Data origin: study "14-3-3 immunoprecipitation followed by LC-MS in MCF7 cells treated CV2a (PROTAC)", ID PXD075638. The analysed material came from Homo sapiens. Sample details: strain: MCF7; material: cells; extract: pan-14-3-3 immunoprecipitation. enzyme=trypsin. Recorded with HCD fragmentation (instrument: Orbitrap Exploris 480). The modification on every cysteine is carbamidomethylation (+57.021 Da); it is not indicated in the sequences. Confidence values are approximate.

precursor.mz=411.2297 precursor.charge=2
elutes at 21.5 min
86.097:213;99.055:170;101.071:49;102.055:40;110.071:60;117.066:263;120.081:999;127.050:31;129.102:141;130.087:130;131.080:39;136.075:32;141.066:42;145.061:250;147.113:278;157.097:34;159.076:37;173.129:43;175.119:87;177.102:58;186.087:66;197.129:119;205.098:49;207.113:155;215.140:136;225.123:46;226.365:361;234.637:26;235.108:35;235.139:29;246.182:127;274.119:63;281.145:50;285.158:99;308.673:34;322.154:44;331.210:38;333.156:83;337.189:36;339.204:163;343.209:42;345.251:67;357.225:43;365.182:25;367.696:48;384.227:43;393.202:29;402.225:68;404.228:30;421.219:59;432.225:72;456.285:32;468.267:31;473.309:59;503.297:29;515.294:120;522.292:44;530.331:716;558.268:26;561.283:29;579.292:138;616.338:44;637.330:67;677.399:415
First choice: GSFGQVVK (99%)
Modified residues: none; Calculated mass: 820.4443 Da; Mass error: +0.7 ppm; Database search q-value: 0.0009; Observed mass: 820.445 Da; Order not shown by the fragments: G1-S2
Assignments:
  120.08 imm F
  530.33 y5
  677.40 y6
  147.11 y1
  117.07 a2
  145.06 b2
  339.20 y6++
  207.11 int(SF-CO)
  129.10 y1-H2O
  130.09 y1-NH3
  246.18 y2
  285.16 int(GQV)
  333.16 int(FGQ)
  432.23 int(FGQV)
  402.23 precursor-H2O++
  345.25 y3
  186.09 int(GQ)
  274.12 b3-H2O
  473.31 y4
  177.10 int(FG-CO)
  205.10 int(FG)
  101.07 imm Q
  384.23 int(GQVV)
  235.11 int(SF)
  456.29 y4-NH3
  127.05 b2-H2O
  558.27 b6-H2O